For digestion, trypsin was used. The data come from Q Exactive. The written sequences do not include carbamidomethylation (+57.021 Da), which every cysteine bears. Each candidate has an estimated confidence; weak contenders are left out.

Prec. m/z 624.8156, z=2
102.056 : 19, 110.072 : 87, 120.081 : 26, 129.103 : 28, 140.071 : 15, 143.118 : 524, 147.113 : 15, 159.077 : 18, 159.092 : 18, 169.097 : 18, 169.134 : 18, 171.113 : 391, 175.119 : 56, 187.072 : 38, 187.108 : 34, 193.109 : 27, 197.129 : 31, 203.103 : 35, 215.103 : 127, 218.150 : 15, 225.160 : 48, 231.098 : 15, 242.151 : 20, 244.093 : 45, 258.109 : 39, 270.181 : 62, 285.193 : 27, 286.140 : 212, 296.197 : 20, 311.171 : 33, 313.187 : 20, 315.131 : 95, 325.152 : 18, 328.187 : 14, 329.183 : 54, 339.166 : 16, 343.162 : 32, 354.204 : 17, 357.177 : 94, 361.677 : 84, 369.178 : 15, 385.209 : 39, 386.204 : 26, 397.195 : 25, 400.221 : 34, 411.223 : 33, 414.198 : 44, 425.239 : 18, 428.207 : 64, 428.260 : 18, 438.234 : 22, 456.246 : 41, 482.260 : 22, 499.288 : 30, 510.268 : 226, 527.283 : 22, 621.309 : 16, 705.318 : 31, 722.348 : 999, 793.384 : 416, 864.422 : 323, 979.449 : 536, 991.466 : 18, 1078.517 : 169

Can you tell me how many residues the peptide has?
Length: 12 residues.

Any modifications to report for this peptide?
Nope.

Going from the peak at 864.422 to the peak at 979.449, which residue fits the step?
The step is 115.027; aspartate (D) has residue mass 115.027 and matches it.

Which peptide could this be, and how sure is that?
GIVDAAPDSTFR (99%)

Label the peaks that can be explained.
175.119 y1
510.268 y4
722.348 y6
361.677 y6^2
793.384 y7
397.195 y7^2
864.422 y8
979.449 y9
1078.517 y10
171.113 b2
270.181 b3
385.209 b4
456.246 b5
527.283 b6
705.318 y6-17
438.234 b5-18
143.118 a2
499.288 a6
159.077 internal-DA-28
169.097 internal-AP
187.072 internal-DA
187.108 internal-VD-28
215.103 internal-VD
258.109 internal-DAA
286.140 internal-VDA
328.187 internal-IVD
357.177 internal-VDAA
120.081 F immonium

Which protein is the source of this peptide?
NADH-quinone oxidoreductase (nuoG, A0A6L9JWE0), residues 685 to 696.

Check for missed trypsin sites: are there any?
No missed cleavages.